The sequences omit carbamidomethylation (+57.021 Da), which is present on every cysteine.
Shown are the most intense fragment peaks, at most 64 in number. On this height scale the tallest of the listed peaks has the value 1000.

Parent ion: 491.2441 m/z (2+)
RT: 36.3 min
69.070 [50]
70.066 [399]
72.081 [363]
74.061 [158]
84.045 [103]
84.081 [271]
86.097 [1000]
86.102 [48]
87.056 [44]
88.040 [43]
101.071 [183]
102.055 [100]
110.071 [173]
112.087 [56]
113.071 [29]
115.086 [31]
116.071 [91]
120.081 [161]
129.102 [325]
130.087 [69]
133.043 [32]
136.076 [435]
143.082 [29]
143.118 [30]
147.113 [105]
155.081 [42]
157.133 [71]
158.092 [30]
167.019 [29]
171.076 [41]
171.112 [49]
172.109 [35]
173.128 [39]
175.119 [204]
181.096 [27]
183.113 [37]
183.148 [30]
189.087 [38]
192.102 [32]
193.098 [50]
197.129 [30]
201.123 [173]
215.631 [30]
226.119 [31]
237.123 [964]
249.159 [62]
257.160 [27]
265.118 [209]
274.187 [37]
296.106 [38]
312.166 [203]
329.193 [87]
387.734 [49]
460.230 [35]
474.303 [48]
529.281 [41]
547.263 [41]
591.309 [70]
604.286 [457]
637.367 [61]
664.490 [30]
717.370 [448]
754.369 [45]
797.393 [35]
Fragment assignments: 175.12 = y1 +R, 329.19 = y3 +PG, 460.23 = y4 +M, 547.26 = y5 +S, 604.29 = y6 +G, 717.37 = y7 +I, 265.12 = b2 +TY, 158.09 = y1-NH3, 312.17 = y3-NH3, 74.06 = a1, 237.12 = a2, 143.12 = int(IG-CO), 155.08 = int(PG), 171.11 = int(IG), 70.07 = imm(P), 86.10 = imm(L/I), 112.09 = imm(R-NH3), 136.08 = imm(Y)
Best hit: TYIGSMPGR (99%)
Modifications: none; Chemical formula: C42H68N12O13S; Calculated mass: 980.4750 Da; Measured neutral mass: 980.474 Da; Residues whose order the peaks leave open: T1-Y2, P7-G8

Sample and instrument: The digest was prepared with trypsin. Measured on Q Exactive (HCD).